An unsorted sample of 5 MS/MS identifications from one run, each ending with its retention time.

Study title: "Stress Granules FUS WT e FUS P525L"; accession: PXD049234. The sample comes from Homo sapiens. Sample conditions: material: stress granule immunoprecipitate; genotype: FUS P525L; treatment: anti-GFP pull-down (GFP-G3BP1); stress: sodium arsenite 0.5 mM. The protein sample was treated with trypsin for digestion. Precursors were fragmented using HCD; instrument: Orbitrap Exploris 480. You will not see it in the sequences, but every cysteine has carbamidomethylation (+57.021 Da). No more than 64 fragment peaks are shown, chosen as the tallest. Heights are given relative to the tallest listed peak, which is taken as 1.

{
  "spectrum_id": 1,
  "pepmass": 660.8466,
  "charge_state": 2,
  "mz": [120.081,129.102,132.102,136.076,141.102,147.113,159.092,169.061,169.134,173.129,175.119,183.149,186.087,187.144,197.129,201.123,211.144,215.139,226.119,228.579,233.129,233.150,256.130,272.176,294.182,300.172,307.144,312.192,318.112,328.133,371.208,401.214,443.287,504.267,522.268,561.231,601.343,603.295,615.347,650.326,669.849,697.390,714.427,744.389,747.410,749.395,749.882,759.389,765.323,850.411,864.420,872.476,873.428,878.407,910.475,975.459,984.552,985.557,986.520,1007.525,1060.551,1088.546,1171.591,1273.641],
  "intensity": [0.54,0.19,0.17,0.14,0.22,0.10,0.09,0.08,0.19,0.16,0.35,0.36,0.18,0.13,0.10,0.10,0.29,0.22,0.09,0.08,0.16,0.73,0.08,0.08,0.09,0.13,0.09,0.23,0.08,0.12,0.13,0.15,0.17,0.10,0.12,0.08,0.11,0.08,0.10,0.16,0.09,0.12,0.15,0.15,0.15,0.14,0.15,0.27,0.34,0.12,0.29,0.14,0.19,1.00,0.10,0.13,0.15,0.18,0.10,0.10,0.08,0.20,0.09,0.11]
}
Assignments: b_8 (878.407), y_2 (233.150), immonium F (120.081), b_7 (765.323), int(PIT) (312.192), y_2-H2O (215.139), b_10 (1088.546), y_1 (132.102), y_4 (443.287), b_9 (975.459), a_8 (850.411), int(PIT-H2O) (294.182), b_11-H2O (1171.591), a_10 (1060.551), b_5 (561.231), int(MDA) (318.112)
Match: KMDADGFLPITL, near certain
Recorded at 40.6 min

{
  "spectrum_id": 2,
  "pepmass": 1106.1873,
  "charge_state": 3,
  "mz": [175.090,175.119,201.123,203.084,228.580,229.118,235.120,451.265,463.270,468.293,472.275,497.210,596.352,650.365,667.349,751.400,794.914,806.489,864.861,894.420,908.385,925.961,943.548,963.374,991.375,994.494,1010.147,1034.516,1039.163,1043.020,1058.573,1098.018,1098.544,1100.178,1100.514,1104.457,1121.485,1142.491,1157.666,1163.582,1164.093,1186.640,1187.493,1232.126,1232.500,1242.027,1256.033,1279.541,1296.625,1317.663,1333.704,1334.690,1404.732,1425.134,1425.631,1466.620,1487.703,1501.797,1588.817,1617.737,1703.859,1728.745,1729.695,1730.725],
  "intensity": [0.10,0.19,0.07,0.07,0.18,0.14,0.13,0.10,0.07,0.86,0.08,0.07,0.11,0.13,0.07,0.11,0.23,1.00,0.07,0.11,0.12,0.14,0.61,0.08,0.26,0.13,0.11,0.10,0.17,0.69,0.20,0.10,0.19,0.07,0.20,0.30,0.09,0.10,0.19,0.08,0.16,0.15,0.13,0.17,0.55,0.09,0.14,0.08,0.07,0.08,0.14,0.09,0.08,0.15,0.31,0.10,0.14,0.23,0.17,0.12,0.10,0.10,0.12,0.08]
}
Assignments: y_7 (806.489), y_4 (468.293), y_18++ (1043.020), y_8 (943.548), b_10 (1232.500), b_24++ 13C (1425.631), b_9 (1104.457), b_8 (991.375), y_14++ (794.914), y_13 (1501.797), p-NH3+++ (1100.514), y_9 (1058.573), y_19-NH3++ (1098.544), y_1 (175.119), y_14 (1588.817), y_21++ (1232.126), y_20++ 13C (1164.093), b_24++ (1425.134), y_10 (1186.640), y_11 (1333.704), y_16++ (925.961), b_21++ (1256.033), b_20++ (1187.493), y_17++ (994.494), int(PH) (235.120), b_15++ (908.385), y_5 (596.352), y_13++ (751.400), b_14 (1728.745), y_18-NH3++ (1034.516), y_4-NH3 (451.265), b_12 (1466.620), a_2 (175.090), y_15 (1703.859), b_19-NH3++ (1121.485), y_8++ (472.275), y_20++ (1163.582), y_12 (1404.732), p-H2O+++ (1100.178), b_2 (203.084), y_11++ (667.349), y_22++ (1296.625), b_14++ (864.861)
Match: MASFCQEHLQPHFDSPAFQDHPLQPPVR, near certain
Recorded at 31.0 min

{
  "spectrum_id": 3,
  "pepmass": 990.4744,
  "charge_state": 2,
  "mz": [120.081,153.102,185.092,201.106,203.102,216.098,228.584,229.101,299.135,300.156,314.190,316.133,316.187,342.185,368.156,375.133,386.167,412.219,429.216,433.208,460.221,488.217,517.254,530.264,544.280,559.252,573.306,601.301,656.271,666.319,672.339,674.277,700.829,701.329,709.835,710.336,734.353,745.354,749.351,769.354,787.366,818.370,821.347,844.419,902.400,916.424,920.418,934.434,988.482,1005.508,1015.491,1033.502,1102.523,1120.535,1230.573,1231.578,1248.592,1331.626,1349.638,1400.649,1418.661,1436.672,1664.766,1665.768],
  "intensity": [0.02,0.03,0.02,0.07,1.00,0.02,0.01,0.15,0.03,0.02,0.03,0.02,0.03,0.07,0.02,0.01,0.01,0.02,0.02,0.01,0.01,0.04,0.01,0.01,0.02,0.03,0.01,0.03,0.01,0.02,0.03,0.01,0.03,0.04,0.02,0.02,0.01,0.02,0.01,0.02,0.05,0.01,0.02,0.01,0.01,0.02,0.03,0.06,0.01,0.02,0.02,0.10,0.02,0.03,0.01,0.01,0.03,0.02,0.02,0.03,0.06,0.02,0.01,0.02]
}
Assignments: y_2 (203.102), int(PM) (229.101), b_10 (1033.502), int(PM-CO) (201.106), int(PMI) (342.185), b_9 (934.434), b_14-H2O (1418.661), b_8 (787.366), b_5 (488.217), y_3 (316.187), b_2-H2O (153.102), b_7 (672.339), b_6 (601.301), b_12 (1248.592), b_11 (1120.535), b_11-H2O (1102.523), y_5 (544.280), b_10-H2O (1015.491), b_9-H2O (916.424), b_14 (1436.672), int(SQ) (216.098), b_13-H2O (1331.626), b_8-H2O (769.354), y_2-H2O (185.092), int(SPM) (316.133), b_13 (1349.638), b_3 (300.156), b_16 13C (1665.768), immonium F (120.081), y_4-H2O (429.216), a_10 (1005.508), int(GEGM) (375.133), b_12-H2O 13C (1231.578), a_5 (460.221), b_12-H2O (1230.573), a_6 (573.306), int(ADFV) (433.208), b_16 (1664.766)
Match: IGEGMLADFVSQTSPMIPS, near certain
Recorded at 43.7 min

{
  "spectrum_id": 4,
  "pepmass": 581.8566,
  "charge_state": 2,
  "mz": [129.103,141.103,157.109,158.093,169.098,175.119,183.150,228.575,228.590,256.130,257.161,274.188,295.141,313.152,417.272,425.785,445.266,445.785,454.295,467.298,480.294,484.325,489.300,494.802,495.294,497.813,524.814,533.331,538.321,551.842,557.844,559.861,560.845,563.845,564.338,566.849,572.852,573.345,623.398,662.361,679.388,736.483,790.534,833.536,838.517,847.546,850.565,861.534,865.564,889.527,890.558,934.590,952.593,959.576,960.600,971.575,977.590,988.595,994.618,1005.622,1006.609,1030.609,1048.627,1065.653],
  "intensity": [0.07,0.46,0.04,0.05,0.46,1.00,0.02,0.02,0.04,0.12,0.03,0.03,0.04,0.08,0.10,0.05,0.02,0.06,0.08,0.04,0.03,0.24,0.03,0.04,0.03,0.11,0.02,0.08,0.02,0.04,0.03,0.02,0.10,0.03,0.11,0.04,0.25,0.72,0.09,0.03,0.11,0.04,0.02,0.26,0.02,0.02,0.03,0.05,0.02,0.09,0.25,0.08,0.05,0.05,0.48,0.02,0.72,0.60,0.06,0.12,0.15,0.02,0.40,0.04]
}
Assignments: y_1 (175.119), y_9-NH3 (977.590), p-NH3++ (573.345), b_10 (988.595), a_10 (960.600), b_2 (169.098), a_2 (141.103), y_10-NH3 (1048.627), y_7-NH3 (833.536), y_8-NH3 (890.558), p-H2O++ (572.852), y_4 (484.325), b_3 (256.130), b_7 (679.388), y_9++ (497.813), y_7-NH3++ (417.272), y_5-NH3 (623.398), b_9 (889.527), y_8++ (454.295), b_4 (313.152), y_10++ (533.331), y_8-NH3++ (445.785), y_9 (994.618), y_1-NH3 (158.093), y_7++ (425.785), a_9 (861.534), b_10++ (494.802), b_4-H2O (295.141), y_4-NH3 (467.298), y_6-NH3 (736.483), y_1-H2O (157.109), y_10 (1065.653), y_9-NH3++ (489.300), y_2 (274.188), y_2-NH3 (257.161), b_7-NH3 (662.361), y_7 (850.565), b_9++ (445.266), y_10-NH3++ (524.814), b_10-NH3 (971.575)
Match: PASGPIRPIVR, near certain
Recorded at 19.0 min

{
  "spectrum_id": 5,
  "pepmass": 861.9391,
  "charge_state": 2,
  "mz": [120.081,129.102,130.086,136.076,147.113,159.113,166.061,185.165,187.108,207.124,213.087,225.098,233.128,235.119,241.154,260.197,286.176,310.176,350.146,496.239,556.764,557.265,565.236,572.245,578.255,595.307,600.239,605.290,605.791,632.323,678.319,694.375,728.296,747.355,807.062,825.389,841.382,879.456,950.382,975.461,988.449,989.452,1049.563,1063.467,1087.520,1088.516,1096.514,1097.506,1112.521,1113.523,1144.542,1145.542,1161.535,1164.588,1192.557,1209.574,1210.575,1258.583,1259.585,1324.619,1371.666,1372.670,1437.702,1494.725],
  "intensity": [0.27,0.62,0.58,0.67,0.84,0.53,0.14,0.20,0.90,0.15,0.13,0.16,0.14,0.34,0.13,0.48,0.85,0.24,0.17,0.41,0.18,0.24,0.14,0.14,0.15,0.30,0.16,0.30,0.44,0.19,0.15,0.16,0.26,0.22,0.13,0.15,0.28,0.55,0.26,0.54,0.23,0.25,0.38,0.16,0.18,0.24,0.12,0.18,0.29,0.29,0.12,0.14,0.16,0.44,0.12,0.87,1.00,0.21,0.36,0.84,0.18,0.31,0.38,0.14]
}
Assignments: b_2 (187.108), b_3 (286.176), y_1 (147.113), y_12 (1324.619), immonium Y (136.076), y_1-H2O (129.102), y_1-NH3 (130.086), y_8 (879.456), a_2 (159.113), y_11 (1164.588), y_4 (496.239), y_13 (1437.702), y_10 (1049.563), y_5 (595.307), y_2 (310.176), y_6 (694.375)
Match: SVVICDGLGQVVGEYK, near certain
Recorded at 32.3 min